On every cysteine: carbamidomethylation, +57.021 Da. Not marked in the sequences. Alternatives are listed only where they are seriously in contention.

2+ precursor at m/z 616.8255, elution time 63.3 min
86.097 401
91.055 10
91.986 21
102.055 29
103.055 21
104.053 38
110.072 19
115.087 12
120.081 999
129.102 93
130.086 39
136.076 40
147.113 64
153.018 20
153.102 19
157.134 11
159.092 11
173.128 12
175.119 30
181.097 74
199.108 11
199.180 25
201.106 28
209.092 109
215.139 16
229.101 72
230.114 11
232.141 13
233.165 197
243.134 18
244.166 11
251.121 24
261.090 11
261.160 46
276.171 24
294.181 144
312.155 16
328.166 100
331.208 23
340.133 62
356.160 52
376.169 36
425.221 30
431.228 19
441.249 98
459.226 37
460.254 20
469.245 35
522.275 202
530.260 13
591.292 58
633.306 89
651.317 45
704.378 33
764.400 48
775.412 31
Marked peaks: 147.113: y1, 294.181: y2, 425.221: y3, 522.275: y4, 651.317: y5, 764.400: y6, 209.092: b2, 356.160: b3, 469.245: b4, 129.102: y1-H2O, 130.086: y1-NH3, 276.171: y2-H2O, 633.306: y5-H2O, 181.097: a2, 328.166: a3, 441.249: a4, 201.106: int PM-CO, 215.139: int IE-CO, 229.101: int PM, 233.165: int FL-CO, 243.134: int IE, 261.160: int FL, 376.169: int PMF, 86.097: immonium L/I, 102.055: immonium E, 104.053: immonium M, 120.081: immonium F
Sequences that fit:
#1 (pyro)-QPFLIEPMFK [99%]
Mods: cyclisation to pyroglutamate on the N-terminus; Calculated monoisotopic mass: 1231.6311 Da; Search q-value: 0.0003; Neutral mass: 1231.636 Da

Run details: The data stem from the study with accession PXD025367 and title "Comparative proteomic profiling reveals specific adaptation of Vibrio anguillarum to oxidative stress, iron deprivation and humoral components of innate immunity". Source organism: Vibrio anguillarum. Digestion was done with trypsin. Instrument = Q Exactive; fragmentation = HCD.